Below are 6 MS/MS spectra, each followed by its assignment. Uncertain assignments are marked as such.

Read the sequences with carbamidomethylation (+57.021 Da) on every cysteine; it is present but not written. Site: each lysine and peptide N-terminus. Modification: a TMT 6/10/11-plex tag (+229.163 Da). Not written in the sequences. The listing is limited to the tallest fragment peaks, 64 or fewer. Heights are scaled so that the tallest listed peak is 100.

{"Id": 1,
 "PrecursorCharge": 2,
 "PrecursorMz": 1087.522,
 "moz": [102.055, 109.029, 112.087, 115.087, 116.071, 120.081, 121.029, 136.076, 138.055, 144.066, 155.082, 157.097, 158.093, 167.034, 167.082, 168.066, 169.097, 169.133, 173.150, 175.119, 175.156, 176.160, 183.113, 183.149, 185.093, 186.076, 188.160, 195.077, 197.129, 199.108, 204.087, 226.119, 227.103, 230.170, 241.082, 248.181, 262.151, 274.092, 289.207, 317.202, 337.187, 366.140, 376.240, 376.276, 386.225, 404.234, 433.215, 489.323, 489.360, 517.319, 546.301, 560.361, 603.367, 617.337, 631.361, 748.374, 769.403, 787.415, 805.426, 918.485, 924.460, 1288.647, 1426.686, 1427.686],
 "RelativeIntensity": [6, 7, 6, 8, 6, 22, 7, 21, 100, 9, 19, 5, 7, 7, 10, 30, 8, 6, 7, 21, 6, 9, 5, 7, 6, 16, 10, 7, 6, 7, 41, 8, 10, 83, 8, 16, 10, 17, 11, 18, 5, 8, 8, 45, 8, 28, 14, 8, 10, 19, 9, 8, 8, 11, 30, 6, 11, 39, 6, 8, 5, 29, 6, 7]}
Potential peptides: no confident match

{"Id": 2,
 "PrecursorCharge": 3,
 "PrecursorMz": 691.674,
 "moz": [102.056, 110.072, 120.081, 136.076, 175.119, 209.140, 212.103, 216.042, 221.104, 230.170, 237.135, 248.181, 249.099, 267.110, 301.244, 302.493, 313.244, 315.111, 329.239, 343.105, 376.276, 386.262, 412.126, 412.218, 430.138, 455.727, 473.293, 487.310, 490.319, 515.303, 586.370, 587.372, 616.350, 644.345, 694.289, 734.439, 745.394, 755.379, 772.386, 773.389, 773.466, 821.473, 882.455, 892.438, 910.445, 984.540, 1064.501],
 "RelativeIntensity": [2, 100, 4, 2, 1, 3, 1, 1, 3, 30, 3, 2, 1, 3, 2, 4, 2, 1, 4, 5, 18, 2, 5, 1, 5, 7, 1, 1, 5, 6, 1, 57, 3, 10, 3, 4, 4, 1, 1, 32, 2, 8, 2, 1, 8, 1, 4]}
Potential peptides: {"VGEEEHVY[Phospho]SFPNK": "good, 95%", "VGEEEHVYS[Phospho]FPNK": "speculative, 5%"}
Positional isomers that this scan does not fully resolve.
Chemical formula: C85[13C]8H140N19[15N]2O30P | Monoisotopic mass: 2072.0022 Da | Share of listed intensity explained: 95%
Peak annotations (first sequence): 102.056 imm E, 110.072 imm H, 120.081 imm F, 136.076 imm Y, 209.140 internal-HV-CO, 212.103 internal-PN, 216.042 imm Y(ph), 230.170 cleaved tag, 237.135 internal-HV, 249.099 internal-EH-H2O, 267.110 internal-EH, 301.244 a1, 315.111 internal-VY[Phospho]-CO, 329.239 b1, 343.105 internal-VY[Phospho], 376.276 y1, 386.262 b2, 412.126 internal-VY[Phospho]S-H2O, 430.138 internal-VY[Phospho]S, 455.727 b6++, 473.293 y2-NH3, 487.310 a3, 490.319 y2, 515.303 b3, 587.372 y3, 616.350 a4, 644.345 b4, 734.439 y4, 745.394 a5, 755.379 b5-H2O, 773.389 b5, 821.473 y5, 882.455 a6, 892.438 b6-H2O, 910.445 b6, 1064.501 y6

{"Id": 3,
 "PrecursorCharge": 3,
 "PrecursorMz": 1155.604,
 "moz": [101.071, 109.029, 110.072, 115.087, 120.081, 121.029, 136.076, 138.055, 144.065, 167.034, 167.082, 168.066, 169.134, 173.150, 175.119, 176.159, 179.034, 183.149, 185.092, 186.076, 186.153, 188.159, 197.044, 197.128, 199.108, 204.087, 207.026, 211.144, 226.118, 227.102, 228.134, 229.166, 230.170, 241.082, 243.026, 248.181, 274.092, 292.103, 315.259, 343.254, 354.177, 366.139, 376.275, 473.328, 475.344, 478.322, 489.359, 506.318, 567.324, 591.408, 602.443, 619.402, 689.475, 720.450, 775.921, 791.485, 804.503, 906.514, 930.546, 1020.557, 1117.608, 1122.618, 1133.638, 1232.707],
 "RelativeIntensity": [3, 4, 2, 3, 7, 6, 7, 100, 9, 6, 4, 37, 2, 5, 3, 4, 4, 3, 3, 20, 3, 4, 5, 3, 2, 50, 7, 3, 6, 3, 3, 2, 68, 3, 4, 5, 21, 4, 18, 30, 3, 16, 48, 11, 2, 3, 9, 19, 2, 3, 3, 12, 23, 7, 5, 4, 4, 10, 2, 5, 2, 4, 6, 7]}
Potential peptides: unknown

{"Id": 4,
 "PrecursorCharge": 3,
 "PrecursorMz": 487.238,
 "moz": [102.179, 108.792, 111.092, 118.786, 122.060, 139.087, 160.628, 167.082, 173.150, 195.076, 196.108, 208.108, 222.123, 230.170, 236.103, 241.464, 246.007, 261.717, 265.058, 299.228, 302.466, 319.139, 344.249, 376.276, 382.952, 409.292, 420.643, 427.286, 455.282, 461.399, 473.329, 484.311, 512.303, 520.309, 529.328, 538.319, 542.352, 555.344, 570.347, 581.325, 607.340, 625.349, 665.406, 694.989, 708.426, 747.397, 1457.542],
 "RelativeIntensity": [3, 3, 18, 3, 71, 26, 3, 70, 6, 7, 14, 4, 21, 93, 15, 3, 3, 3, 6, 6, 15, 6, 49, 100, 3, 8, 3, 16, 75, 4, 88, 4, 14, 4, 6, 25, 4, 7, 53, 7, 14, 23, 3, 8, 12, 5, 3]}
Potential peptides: {"Y[Phospho]PHLS[Phospho]PK": "fair, 70%"}
Peak annotations: 230.170 cleaved tag, 376.276 y1, 473.329 y2, 542.352 y3-H3PO4

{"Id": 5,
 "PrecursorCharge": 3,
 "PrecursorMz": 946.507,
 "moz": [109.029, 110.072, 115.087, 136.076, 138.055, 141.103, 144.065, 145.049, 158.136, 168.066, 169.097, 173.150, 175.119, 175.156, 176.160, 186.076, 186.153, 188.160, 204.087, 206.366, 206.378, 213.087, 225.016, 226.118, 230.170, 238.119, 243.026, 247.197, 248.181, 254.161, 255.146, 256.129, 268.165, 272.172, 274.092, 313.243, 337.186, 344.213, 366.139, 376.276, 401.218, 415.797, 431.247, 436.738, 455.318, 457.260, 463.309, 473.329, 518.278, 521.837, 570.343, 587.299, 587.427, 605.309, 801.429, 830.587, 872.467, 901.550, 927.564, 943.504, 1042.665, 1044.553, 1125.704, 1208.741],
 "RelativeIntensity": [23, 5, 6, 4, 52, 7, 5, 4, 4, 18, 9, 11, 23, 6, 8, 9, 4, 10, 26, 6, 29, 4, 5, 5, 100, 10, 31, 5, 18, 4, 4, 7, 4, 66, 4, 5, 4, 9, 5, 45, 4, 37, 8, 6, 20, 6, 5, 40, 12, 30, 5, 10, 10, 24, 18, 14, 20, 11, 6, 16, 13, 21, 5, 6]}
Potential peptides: no peptide assigned

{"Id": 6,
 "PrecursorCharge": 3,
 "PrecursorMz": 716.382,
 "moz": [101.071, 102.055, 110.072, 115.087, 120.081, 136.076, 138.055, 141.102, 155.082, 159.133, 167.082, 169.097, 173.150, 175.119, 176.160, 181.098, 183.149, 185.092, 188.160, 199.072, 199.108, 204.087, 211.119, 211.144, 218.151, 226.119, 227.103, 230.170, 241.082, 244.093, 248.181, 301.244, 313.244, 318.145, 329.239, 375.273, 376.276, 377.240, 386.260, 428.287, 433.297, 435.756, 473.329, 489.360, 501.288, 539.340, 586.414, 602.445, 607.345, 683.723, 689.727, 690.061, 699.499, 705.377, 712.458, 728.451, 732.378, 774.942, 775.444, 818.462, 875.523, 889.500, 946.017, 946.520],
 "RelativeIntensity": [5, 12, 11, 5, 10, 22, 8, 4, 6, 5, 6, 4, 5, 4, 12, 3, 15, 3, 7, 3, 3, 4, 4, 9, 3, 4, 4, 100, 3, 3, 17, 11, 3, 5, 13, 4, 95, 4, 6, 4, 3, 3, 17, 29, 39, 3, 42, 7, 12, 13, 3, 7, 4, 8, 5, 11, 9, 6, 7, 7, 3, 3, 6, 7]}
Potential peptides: {"VGDFGLAREYGS[Phospho]PLK": "firm, 99%"}
Chemical formula: C89[13C]8H154N21[15N]2O29P | Monoisotopic mass: 2146.1230 Da | Share of listed intensity explained: 66%
Peak annotations: 102.055 imm E, 120.081 imm F, 136.076 imm Y, 183.149 internal-PL-CO, 211.144 internal-PL, 230.170 cleaved tag, 301.244 a1, 329.239 b1, 376.276 y1, 386.260 b2, 489.360 y2, 501.288 b3, 586.414 y3, 683.723 prec-H3PO4+++, 705.377 b5, 712.458 y5-H3PO4, 732.378 b12-H3PO4++, 774.942 y12-H3PO4++, 775.444 y12-H3PO4++ iso1, 818.462 b6, 875.523 y6-H3PO4, 889.500 b7

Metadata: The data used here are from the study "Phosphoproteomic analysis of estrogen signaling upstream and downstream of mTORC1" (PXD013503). Organism(s): Homo sapiens. Data were collected on Q Exactive.